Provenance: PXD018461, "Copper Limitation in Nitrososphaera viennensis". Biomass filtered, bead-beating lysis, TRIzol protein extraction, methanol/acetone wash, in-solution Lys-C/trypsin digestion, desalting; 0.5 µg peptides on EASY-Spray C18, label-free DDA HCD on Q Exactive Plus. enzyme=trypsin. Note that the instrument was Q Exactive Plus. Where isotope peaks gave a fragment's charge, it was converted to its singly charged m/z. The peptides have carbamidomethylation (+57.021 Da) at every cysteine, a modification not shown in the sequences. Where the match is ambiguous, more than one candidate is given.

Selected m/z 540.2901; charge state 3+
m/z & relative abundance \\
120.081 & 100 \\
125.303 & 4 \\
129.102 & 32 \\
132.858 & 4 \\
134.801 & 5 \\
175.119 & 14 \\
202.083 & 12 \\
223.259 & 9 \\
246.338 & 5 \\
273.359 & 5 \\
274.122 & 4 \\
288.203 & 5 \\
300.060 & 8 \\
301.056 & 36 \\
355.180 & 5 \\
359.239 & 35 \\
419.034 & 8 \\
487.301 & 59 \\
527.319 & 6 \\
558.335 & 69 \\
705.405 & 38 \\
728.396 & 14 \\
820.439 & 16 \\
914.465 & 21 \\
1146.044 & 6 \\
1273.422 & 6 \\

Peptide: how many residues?
It has 15 residues.

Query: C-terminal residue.
Arginine, written R.

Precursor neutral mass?
Multiplying (m/z − 1.00728) by 3 gives a neutral mass of 1617.848 Da.

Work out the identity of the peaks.
| m/z | ion |
|---|---|
| 175.119 | y1 |
| 288.203 | y2 |
| 359.239 | y3 |
| 487.301 | y4 |
| 558.335 | y5 |
| 705.405 | y6 |
| 820.439 | y7 |
| 527.319 | b5 |
| 728.396 | b7 |
| 914.465 | b9 |
| 202.083 | internal SN |
| 120.081 | imm F |

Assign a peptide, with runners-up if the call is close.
{"KSPTISNADFAQALR": "almost certain"}